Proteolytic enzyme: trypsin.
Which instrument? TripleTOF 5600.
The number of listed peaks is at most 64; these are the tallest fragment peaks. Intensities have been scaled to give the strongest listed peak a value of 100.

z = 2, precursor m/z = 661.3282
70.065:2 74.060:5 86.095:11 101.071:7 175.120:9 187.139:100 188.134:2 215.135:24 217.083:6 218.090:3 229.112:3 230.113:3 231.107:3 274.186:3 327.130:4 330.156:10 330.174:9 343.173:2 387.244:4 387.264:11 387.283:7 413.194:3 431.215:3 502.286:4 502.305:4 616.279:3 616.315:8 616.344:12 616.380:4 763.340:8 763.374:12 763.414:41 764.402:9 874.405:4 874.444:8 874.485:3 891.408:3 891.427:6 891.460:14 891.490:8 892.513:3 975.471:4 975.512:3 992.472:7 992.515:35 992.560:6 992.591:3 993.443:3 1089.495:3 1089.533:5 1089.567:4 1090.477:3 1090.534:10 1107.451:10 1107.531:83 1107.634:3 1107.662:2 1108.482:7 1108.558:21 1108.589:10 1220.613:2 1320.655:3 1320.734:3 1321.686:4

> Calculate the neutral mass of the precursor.
With 1.00728 as the proton mass, (m/z − 1.00728) × 2 = 1320.642 Da.

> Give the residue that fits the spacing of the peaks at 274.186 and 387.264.
With a residue mass of 113.084, leucine or isoleucine (L/I) matches the gap of 113.078.

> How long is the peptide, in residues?
Its length is 11 residues.

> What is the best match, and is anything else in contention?
TIDTQFNDLVR - 99%

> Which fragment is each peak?
74.060 (a1), 86.095 (imm L/I), 101.071 (imm Q), 175.120 (y1), 187.139 (a2), 215.135 (b2), 217.083 (int DT), 230.113 (int TQ), 274.186 (y2), 330.174 (b3), 387.264 (y3), 413.194 (b4-H2O), 431.215 (b4), 502.305 (y4), 616.344 (y5), 763.414 (y6), 874.444 (y7-NH3), 891.460 (y7), 975.471 (y8-NH3), 992.515 (y8), 1089.533 (y9-H2O), 1090.534 (y9-NH3), 1107.531 (y9), 1220.613 (y10), 1321.686 (prec)

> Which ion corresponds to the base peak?
m/z 187.139 corresponds to a2, i.e. the first 2 residues (TI), charge 1+, minus CO.

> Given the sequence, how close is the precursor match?
The calculated value is m/z 661.3410, and the resulting error is -19.3 ppm.

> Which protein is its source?
Phosphoenolpyruvate carboxykinase (Lreu_1313, A5VL46, Limosilactobacillus reuteri), residues 128 to 138.